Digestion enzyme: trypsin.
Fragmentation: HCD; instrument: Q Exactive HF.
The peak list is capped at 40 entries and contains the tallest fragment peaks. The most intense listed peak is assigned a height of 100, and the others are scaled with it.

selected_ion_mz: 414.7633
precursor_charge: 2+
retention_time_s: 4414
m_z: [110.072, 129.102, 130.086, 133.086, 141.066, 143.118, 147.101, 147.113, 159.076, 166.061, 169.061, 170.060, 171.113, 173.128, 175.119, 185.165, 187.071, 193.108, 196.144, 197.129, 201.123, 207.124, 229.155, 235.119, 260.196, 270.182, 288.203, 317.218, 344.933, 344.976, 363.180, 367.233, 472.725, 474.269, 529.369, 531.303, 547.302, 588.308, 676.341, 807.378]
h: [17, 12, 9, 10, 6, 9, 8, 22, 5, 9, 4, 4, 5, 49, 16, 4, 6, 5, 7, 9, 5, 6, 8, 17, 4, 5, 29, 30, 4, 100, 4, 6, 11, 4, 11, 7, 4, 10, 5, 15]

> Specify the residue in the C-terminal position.
Residue: lysine (K).

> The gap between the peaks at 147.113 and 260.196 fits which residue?
Observed difference: 113.083. Matching residue: leucine or isoleucine (L/I). Residue mass: 113.084.

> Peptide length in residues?
It contains 8 residues.

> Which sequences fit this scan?
1) EGLLVGLK, secure, 99%

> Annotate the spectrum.
129.102 (y1-H2O); 130.086 (y1-NH3); 147.113 (y1); 159.076 (a2); 169.061 (b2-H2O); 187.071 (b2); 260.196 (y2); 317.218 (y3); 529.369 (y5)

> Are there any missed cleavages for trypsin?
No site was missed.

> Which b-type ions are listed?
b2.

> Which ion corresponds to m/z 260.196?
The annotation at m/z 260.196 is y2, which stands for the last 2 residues (LK), charge 1+.

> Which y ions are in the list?
y1, y2, y3 and y5.